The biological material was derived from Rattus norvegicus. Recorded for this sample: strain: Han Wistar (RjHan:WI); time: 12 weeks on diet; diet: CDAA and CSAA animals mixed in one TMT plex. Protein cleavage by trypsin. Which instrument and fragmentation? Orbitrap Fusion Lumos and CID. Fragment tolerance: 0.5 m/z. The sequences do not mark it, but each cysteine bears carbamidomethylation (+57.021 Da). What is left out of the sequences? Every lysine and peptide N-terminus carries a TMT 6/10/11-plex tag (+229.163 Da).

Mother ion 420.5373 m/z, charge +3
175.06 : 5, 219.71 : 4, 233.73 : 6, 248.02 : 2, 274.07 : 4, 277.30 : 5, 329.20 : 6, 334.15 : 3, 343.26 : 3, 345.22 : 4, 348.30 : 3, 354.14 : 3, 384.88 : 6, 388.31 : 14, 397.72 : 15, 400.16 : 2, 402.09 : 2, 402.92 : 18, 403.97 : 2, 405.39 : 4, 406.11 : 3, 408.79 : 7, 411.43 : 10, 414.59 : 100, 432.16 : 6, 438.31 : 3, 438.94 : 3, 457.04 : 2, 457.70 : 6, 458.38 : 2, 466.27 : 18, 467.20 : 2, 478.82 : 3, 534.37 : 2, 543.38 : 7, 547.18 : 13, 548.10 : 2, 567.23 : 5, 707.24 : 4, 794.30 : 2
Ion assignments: 175.06 (y1 +R), 432.16 (y3 +QE), 547.18 (y4 +D), 274.07 (y4 2+), 707.24 (y5 +C), 354.14 (y5 2+), 794.30 (y6 +S), 397.72 (y6 2+), 329.20 (b1 +V), 478.82 (b6 2+), 543.38 (b7 2+ +E), 438.31 (a2), 466.27 (b2 or y7 2+), 548.10 (y4 isotope)
Candidate: VHSCDQER 99%
Modified residues: only the fixed ones | Elemental formula: C47[13C]4H83N16[15N]O18S | Calculated monoisotopic mass: 1258.5927 Da | Mass error: -2.1 ppm | Explained intensity: 29% | Backbone bonds with an ion: 7 of 7 | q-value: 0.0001 | Protein's organism: Rattus norvegicus | Order not fixed by the main ion series: none